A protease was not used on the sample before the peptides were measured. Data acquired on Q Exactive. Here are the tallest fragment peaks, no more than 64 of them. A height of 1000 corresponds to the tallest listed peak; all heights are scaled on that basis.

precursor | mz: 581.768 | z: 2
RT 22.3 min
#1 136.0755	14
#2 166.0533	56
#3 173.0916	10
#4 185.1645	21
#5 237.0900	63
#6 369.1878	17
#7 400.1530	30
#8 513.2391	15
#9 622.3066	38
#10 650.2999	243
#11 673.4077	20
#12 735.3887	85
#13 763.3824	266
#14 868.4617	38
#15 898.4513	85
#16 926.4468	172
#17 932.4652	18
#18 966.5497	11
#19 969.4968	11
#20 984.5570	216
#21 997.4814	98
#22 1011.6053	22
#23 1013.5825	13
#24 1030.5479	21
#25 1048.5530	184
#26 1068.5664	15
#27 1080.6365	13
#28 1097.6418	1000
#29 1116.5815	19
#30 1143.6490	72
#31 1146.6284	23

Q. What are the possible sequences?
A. RPDSGHLYAM[+15.9949]
Confidence in the match: 99%

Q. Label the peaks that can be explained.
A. {"136.0755": "imm Y", "166.0533": "y1", "173.0916": "y2-CH4SO", "237.0900": "y2", "369.1878": "b3", "400.1530": "y3", "513.2391": "b5", "622.3066": "a6", "650.2999": "b6", "735.3887": "a7", "763.3824": "b7", "898.4513": "a8", "926.4468": "b8", "997.4814": "b9"}

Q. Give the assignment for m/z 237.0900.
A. It is y2 at m/z 237.0900: the last 2 residues (AM), charge 1+.

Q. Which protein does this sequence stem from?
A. Ribosomal protein S6 kinase alpha-1 (RPS6KA1, Q15418), residues 84 to 93.